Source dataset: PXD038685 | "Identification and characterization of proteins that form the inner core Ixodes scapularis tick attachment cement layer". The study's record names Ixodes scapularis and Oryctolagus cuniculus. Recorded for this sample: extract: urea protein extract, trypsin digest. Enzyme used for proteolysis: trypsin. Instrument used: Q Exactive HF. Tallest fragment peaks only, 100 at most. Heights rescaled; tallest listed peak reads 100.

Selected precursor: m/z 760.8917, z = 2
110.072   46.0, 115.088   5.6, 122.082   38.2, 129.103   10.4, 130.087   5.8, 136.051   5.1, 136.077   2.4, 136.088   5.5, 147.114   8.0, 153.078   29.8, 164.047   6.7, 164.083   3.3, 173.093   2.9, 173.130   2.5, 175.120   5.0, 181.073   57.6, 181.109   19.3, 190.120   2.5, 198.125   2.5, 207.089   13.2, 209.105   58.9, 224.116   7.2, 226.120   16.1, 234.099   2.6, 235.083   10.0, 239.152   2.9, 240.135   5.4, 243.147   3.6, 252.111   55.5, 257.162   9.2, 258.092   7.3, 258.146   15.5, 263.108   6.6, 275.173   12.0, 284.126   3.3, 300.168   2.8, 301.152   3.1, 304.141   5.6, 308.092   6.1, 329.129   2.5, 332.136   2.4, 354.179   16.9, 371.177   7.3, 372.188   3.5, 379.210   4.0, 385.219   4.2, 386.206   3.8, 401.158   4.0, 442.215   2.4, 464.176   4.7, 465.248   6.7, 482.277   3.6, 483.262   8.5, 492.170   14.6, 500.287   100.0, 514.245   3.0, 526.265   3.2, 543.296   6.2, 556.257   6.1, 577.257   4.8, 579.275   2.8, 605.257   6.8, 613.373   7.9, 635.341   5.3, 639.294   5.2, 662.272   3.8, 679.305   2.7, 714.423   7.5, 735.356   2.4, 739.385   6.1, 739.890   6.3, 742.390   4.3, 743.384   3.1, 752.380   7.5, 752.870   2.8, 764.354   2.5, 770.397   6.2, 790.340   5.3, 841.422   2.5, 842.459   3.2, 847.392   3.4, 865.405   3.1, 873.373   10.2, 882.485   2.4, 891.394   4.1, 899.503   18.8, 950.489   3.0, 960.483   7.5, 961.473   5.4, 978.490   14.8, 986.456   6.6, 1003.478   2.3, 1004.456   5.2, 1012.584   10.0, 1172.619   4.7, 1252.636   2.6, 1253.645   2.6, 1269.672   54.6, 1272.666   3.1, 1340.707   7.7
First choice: [Carbamyl]-HAPC[Carbamidomethyl]LGQTLPQQK
Est. probability: 0.85
Other contenders: another sequence or form (confidence 0.15)
PTMs: carbamylation on the N-terminus and carbamidomethylation on C4
Formula: C64H105N21O20S
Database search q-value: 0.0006
Protein match: Putative salivary protein (8037993, Q4PN05)
Residues: 110-122
Species: Ixodes scapularis
Peak labels: 110.07 = Imm-H | 129.10 = y1-H2O | 130.09 = y1-NH3 | 147.11 = y1 | 153.08 = a1 | 181.07 = b1 | 198.13 = int PQ-CO | 224.12 = a2 | 226.12 = int PQ | 234.10 = b2-H2O | 252.11 = b2 | 257.16 = y2-H2O | 258.09 = int PC[Carbamidomethyl] | 258.15 = y2-NH3 | 275.17 = y2 | 329.13 = int APC[Carbamidomethyl] | 354.18 = int PQQ | 371.18 = int PC[Carbamidomethyl]L | 386.21 = y3-NH3 | 442.22 = int APC[Carbamidomethyl]L | 482.28 = y4-H2O | 483.26 = y4-NH3 | 500.29 = y4 | 556.26 = int PC[Carbamidomethyl]LGQ | 613.37 = y5 | 635.34 = y11++ | 679.31 = b6 | 714.42 = y6 | 752.38 = precursor-NH3++ | 790.34 = b7-NH3 | 899.50 = y8 | 1003.48 = b9-H2O | 1012.58 = y9 | 1172.62 = y10 | 1252.64 = y11-NH3 | 1253.65 = y11-NH3 isotope | 1269.67 = y11 | 1340.71 = y12